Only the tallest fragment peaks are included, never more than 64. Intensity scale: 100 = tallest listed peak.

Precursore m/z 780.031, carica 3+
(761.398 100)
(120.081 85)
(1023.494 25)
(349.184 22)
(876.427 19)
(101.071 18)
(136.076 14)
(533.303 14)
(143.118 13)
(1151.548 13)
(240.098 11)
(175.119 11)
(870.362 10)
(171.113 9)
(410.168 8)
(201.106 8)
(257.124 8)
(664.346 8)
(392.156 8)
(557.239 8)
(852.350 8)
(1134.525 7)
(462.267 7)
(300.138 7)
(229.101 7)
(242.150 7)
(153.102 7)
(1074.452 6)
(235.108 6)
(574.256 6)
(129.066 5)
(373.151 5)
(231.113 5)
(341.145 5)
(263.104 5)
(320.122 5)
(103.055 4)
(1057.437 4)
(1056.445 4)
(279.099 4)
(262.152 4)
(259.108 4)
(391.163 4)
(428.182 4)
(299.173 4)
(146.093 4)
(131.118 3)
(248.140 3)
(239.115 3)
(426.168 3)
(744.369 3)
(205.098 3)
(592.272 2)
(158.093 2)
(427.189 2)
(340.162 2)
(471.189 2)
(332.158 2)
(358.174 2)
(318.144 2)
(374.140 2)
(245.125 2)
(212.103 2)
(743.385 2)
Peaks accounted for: 175.119 (y1), 262.152 (y2), 349.184 (y3), 462.267 (y4), 533.303 (y5), 664.346 (y6), 761.398 (y7), 876.427 (y8), 1023.494 (y9), 1151.548 (y10), 257.124 (b2), 358.174 (b3), 592.272 (b5), 870.362 (b7), 1074.452 (b9), 158.093 (y1-NH3), 245.125 (y2-NH3), 332.158 (y3-NH3), 743.385 (y7-H2O), 744.369 (y7-NH3), 1134.525 (y10-NH3), 239.115 (b2-H2O), 240.098 (b2-NH3), 340.162 (b3-H2O), 341.145 (b3-NH3), 427.189 (b4-H2O), 428.182 (b4-NH3), 574.256 (b5-H2O), 852.350 (b7-H2O), 1056.445 (b9-H2O), 1057.437 (b9-NH3), 101.071 (a1), 143.118 (internal-GL-CO), 171.113 (internal-GL), 201.106 (internal-PM-CO), 205.098 (internal-FG), 229.101 (internal-PM), 235.108 (internal-SF), 242.150 (internal-LQ), 263.104 (internal-DF), 279.099 (internal-YD), 299.173 (internal-GLQ), 300.138 (internal-PMA), 320.122 (internal-DFG), 391.163 (internal-QFD), 426.168 (internal-FYD), 120.081 (imm(F)), 136.076 (imm(Y))
Putative peptide: QQTSFYDFGLQFDPMAISSR, probability 99%
Modified residues: none
Formula: C105H152N26O33S
Explained intensity: 88%
Cleavages seen: 15 of 19
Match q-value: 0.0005
Protein: Porin (H16_A3402, Q0K6A1)
Species: Cupriavidus necator
Order not fixed by the main ion series: S4-F5, Y6-D7, F8-G9

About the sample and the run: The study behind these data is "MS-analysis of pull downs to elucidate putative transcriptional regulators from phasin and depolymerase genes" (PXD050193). The specimen is from Cupriavidus necator H16. Sample conditions: strain: Re2058/pCB113 (derived from H16); material: promoter pull-down eluate from crude protein extract; medium: mineral salts medium with canola oil and urea; treatment: promoter DNA pull-down. The peptides result from digestion with trypsin. Mass spectrometer: Q Exactive HF. Processing: isotope clusters collapsed and converted to charge 1; other peaks left as measured.